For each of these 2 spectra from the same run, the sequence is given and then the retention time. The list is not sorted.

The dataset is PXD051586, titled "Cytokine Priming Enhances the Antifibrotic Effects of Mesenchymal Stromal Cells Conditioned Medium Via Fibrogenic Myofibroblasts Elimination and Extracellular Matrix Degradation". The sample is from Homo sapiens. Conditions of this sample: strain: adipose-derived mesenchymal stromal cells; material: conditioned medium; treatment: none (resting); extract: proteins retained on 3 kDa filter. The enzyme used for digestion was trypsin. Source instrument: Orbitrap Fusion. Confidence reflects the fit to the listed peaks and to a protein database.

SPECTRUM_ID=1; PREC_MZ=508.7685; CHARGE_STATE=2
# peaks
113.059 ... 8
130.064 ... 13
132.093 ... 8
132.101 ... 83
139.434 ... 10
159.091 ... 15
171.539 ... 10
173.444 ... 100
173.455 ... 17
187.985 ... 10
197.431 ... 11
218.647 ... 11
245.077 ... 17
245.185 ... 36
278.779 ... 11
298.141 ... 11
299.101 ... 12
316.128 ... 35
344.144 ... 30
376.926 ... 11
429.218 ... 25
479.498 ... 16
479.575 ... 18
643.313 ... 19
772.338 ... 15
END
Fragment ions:
132.101,y1
245.185,y2
245.077,b2
344.144,b3
643.313,b5
772.338,b6
159.091,imm W
Peptide: EDVIWELL (prob. 0.98)
Recorded at 144.1 min

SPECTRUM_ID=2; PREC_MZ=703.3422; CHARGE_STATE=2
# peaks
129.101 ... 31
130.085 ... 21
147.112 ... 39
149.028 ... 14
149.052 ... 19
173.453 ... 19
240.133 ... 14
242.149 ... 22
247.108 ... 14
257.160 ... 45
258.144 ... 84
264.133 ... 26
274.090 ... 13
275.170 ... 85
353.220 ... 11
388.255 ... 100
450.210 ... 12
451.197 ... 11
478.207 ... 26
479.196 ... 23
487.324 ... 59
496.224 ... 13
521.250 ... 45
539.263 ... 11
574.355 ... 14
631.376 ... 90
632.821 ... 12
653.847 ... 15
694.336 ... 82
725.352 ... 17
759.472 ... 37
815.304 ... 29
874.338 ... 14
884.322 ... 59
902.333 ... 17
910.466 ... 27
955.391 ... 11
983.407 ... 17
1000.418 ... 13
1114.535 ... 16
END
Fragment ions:
147.112,y1
275.170,y2
388.255,y3
487.324,y4
574.355,y5
631.376,y6
759.472,y7
910.466,y8
129.101,y1-H2O
130.085,y1-NH3
257.160,y2-H2O
258.144,y2-NH3
478.207,b4-H2O
479.196,b4-NH3
815.304,b7-NH3
902.333,b8-NH3
1000.418,b9-H2O
264.133,a2
694.336,precursor-H2O++
242.149,int IQ
Peptide: QYGFC[+47.9847]KGSVIQK (prob. 0.90)
Recorded at 41.2 min